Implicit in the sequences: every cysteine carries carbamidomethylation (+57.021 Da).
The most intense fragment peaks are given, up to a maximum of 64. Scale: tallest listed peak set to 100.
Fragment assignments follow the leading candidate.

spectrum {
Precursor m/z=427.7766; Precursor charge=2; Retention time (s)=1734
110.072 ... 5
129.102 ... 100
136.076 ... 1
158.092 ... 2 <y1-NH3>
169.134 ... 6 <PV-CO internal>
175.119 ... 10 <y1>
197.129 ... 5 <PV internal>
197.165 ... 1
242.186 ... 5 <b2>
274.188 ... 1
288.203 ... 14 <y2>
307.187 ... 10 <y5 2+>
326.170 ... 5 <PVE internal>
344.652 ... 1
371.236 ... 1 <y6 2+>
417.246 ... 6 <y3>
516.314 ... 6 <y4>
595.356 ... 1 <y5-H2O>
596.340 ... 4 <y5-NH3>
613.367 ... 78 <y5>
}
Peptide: LKPVELR - near certain
Modified residues: none; Formula: C39H71N11O10; Neutral mass: 853.539 Da

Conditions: Sampled organism(s): Homo sapiens. Sample details: run type: fraction series; material: kidney cortex biopsy, pooled; fraction: gel slice 04. The proteins had been digested by trypsin. Spectra were acquired on Q Exactive HF.